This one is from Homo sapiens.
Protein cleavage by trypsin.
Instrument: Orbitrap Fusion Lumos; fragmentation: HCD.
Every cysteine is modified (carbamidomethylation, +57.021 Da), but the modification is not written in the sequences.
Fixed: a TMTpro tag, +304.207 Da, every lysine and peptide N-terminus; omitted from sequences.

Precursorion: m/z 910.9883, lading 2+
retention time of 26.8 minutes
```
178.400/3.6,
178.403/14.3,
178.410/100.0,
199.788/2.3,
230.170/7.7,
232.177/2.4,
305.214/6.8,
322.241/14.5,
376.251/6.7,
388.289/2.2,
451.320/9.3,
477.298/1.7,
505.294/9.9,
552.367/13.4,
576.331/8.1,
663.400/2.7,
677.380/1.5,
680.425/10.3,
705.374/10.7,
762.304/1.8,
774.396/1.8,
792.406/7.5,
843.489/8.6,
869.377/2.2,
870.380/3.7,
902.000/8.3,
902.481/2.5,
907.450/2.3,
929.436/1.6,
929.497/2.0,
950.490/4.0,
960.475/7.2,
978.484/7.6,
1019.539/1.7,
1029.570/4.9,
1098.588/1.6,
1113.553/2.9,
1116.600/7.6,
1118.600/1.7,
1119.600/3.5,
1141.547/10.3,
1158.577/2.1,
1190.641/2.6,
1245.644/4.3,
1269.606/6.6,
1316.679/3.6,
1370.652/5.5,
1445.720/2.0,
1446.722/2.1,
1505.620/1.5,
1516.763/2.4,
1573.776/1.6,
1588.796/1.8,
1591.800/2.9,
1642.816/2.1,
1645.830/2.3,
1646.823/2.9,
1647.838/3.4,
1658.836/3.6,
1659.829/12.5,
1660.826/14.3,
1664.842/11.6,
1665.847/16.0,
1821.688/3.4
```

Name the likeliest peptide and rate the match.
AEAESWYQTK
Probability correct: 99%
Other candidates: n/a

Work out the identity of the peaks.
m/z 305.21: tag ion
m/z 376.25: b1
m/z 451.32: y1
m/z 477.30: a2
m/z 505.29: b2
m/z 552.37: y2
m/z 576.33: b3
m/z 663.40: y3-NH3
m/z 677.38: a4
m/z 680.43: y3
m/z 705.37: b4
m/z 774.40: b5-H2O
m/z 792.41: b5
m/z 843.49: y4
m/z 902.48: parent-NH3++
m/z 950.49: a6
m/z 960.48: b6-H2O
m/z 978.48: b6
m/z 1029.57: y5
m/z 1098.59: y6-H2O
m/z 1113.55: a7
m/z 1116.60: y6
m/z 1141.55: b7
m/z 1245.64: y7
m/z 1269.61: b8
m/z 1316.68: y8
m/z 1370.65: b9
m/z 1445.72: y9
m/z 1446.72: y9 M+1

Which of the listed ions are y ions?
y1, y2, y3, y4, y5, y6, y7, y8 and y9.

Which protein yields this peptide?
Keratin, type II cytoskeletal 75 (KRT75, O95678), residues 336 to 345 (other genes whose proteins hold it: 3).

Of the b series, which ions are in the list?
b1, b2, b3, b4, b5, b6, b7, b8 and b9.